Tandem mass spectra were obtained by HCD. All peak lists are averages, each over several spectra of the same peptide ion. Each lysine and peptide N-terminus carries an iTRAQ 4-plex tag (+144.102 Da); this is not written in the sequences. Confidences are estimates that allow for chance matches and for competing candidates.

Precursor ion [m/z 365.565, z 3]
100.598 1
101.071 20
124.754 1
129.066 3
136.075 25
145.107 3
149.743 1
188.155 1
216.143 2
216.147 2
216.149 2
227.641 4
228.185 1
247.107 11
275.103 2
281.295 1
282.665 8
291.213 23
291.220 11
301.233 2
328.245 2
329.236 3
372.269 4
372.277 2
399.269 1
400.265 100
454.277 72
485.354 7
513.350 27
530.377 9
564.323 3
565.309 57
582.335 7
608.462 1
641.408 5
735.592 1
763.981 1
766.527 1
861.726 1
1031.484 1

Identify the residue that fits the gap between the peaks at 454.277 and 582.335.
The interval measures 128.058 and matches glutamine (Q), residue mass 128.059.

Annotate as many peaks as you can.
400.265: b3 | 454.277: y2 | 565.309: y3-NH3 | 513.350: b4 | 136.075: Imm-Y | 291.213: y1 | 101.071: Imm-Q | 582.335: y3 | 485.354: a4 | 641.408: b5 | 227.641: y2++ | 372.269: a3 | 145.107: whole tag | 564.323: y3-H2O | 216.147: b1 | 301.233: a2 | 188.155: a1

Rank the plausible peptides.
AIALQYK
Conf.: confident

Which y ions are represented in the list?
y1, y2 and y3.

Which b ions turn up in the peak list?
b1, b3, b4 and b5.